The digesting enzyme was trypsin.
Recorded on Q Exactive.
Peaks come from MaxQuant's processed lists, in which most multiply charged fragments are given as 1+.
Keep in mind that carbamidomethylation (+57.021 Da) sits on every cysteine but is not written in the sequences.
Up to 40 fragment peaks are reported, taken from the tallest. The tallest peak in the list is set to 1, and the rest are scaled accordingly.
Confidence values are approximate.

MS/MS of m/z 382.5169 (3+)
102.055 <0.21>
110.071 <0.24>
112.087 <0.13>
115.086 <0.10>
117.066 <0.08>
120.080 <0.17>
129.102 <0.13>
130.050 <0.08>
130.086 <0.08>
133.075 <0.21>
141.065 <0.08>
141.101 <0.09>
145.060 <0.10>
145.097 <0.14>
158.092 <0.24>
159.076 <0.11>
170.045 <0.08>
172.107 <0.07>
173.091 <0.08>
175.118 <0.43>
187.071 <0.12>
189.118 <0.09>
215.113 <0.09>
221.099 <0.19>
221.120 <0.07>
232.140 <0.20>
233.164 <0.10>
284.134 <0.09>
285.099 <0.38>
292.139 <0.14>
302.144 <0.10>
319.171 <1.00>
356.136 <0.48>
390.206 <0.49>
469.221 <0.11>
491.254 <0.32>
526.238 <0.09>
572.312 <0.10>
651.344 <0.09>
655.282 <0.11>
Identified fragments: 175.118 y1; 232.140 y2; 319.171 y3; 390.206 y4; 491.254 y5; 285.099 b2; 356.136 b3; 469.221 b4; 526.238 b5; 655.282 b6; 158.092 y1-NH3; 215.113 y2-NH3; 302.144 y3-NH3; 292.139 b3-CH4SO; 117.066 internal SG-CO; 141.065 internal AS-H2O; 145.060 internal SG; 145.097 internal TA-CO; 159.076 internal AS; 173.091 internal TA; 187.071 internal GE; 102.055 imm(E); 110.071 imm(H); 112.087 imm(R-NH3)
Hits:
1. M[Oxidation]HAIGETASGR (confident, 99%)
Mods: oxidation on M1 | Precursor error: -0.6 ppm | Cleavages seen: 9 of 10 | Observed mass: 1144.529 Da